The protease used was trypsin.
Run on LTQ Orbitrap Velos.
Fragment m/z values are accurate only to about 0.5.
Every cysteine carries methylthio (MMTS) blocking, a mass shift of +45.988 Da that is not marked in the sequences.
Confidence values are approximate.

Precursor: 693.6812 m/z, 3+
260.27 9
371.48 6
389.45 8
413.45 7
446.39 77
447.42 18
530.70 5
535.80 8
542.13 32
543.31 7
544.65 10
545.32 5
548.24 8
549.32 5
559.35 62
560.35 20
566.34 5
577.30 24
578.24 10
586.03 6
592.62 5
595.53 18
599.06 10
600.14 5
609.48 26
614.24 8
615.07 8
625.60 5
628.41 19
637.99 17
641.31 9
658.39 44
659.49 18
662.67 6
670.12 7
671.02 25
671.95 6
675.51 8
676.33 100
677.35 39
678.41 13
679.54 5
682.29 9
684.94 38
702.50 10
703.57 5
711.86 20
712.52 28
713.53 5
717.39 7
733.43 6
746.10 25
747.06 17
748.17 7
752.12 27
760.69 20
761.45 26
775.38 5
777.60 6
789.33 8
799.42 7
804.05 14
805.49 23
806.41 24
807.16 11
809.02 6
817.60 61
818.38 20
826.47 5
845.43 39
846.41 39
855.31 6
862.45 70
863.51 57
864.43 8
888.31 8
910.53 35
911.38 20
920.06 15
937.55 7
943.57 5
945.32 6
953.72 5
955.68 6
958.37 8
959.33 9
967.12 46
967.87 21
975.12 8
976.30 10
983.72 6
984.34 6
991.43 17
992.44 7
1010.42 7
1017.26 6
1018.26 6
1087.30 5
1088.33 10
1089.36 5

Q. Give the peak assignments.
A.
260.27: y2 +IK
446.39: y4 +GE
559.35: y5 +L
658.39: y6 +V
805.49: y7 +F
862.45: y8 +G
991.43: y9 +E
845.43: y15++
976.30: y17++ +IC
577.30: b4
676.33: b5 +V
609.48: b10++
637.99: b11++ +G
817.60: b14++ +FVL
910.53: b16++ +GE
967.12: b17++ +I
535.80: b9-H2O++
702.50: y13++ or b12-H2O++
752.12: y14++ or b13-H2O++
447.42: y4 iso1
560.35: y5 iso1
578.24: b4 iso1
659.49: y6 iso1
677.35: b5 iso1
992.44: y9 iso1

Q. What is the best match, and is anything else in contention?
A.
- KICWVPDEAEGFVLGEIK [almost certain, 99%]

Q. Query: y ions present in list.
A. y2, y4, y5, y6, y7, y8, y9, y15 and y17.

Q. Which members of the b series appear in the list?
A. b4, b5, b10, b11, b14, b16 and b17.

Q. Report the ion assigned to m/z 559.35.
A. Peak m/z 559.35 -> y5: the last 5 residues (LGEIK), charge 1+.

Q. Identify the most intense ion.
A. m/z 676.33 is due to b5, that is, the first 5 residues (KICWV), charge 1+.